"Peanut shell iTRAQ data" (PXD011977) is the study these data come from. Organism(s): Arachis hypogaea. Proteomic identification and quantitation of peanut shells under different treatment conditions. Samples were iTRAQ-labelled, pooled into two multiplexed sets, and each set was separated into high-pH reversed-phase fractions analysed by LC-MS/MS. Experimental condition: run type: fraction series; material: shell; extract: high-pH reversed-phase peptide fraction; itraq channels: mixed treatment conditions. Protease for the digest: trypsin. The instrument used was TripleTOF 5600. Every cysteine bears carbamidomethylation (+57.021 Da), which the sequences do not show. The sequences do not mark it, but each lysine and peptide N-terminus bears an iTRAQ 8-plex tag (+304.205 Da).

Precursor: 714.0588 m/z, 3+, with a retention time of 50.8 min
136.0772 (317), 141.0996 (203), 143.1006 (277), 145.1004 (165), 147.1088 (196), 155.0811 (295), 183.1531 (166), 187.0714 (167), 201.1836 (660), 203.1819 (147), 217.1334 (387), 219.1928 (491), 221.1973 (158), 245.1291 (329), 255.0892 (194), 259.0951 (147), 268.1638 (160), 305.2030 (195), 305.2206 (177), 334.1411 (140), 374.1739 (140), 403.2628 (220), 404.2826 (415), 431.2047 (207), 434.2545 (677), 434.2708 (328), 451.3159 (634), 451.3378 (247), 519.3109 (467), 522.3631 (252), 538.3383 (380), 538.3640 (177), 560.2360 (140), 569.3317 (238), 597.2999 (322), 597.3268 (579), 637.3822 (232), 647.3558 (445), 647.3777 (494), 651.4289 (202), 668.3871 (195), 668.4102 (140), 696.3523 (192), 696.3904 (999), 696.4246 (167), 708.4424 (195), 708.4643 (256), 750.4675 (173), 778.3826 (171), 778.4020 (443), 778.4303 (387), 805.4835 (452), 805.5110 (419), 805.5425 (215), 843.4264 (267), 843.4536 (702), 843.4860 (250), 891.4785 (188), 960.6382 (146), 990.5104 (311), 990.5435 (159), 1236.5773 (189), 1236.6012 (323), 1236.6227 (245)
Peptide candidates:
  EYVFFMDVPGLSK (high)
Theoretical neutral mass: 2139.1536 Da | Backbone bonds with an ion: 10 of 12
Fragment matches:
b3 696.3904
b4 843.4536
b1 434.2545
y1 451.3159
b2 597.3268
y5 805.5110
b7 1236.6012
Imm-Y 136.0772
b5 990.5104
y4 708.4643
a2 569.3317
y5(2+) 403.2628
y3 651.4289
a3 668.3871